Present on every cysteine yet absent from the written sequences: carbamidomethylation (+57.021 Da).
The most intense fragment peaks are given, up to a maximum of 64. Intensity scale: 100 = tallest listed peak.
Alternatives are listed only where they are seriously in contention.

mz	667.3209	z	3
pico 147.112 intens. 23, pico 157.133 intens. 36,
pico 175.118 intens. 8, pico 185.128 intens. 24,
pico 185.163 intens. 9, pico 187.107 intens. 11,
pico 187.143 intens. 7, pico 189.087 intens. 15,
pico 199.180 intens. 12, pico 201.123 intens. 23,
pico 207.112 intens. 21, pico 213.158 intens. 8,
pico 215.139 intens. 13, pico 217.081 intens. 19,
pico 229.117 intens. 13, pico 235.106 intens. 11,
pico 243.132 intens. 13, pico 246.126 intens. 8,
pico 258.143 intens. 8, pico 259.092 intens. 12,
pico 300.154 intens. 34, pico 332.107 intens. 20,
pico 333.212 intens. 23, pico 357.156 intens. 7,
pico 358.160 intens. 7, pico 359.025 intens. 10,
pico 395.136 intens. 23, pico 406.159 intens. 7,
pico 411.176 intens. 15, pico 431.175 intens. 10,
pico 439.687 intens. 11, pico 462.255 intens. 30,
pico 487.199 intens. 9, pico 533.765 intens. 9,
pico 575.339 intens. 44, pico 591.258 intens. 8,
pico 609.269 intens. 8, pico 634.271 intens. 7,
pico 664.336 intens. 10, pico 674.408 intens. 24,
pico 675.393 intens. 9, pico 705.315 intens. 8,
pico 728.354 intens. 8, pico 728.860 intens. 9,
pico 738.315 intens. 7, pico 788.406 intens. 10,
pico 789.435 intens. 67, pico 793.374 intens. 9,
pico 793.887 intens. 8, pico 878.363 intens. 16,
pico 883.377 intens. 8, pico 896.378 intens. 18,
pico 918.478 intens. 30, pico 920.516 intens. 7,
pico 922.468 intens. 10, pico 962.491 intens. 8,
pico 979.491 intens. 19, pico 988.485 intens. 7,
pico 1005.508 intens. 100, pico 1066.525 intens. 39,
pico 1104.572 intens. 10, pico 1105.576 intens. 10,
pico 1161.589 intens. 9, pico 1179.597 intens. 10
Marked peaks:
  147.112 y1 +K
  333.212 y3 +SV
  462.255 y4 +E
  575.339 y5 +I
  674.408 y6 +V
  789.435 y7 +D
  918.478 y8 +E
  1005.508 y9 +S
  1104.572 y10 +V
  1161.589 y11 +G
  235.106 b2 +YA
  395.136 b3 +C
  609.269 b5 +IT
  738.315 b6 +E
  896.378 b8 +TG
  988.485 y9-17
  591.258 b5-18
  878.363 b8-18
  207.112 a2
  185.163 int(VI-28)
  187.107 int(VS)
  187.143 int(IT-28)
  189.087 int(SE-28)
  213.158 int(VI)
  215.139 int(IT)
  217.081 int(SE)
  243.132 int(IE)
  258.143 int(TGV)
  332.107 int(SED)
  431.175 int(VSED)
  1105.576 y10 M+1
Peptide matches: {"YACITETGVSEDVIESVK": "secure"}
Modifications: only the fixed ones
Monoisotopic mass: 1998.9456 Da
Precursor mass error: -2.4 ppm
Share of listed intensity explained: 59%
Cleavages seen: 14 of 17
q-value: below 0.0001
Taxon: Nasonia vitripennis
Neutral mass: 1998.941 Da
Likely interfering peptide: LADLEEFISGPNHADIQK (3+, m/z 666.34): b2 185.128, b3 300.154, y8 922.468, y9 979.491, y10 1066.525

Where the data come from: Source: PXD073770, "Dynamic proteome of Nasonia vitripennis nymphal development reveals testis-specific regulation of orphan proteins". The sample under study is from Nasonia vitripennis. Digestion protease: trypsin. MS used: Q Exactive HF.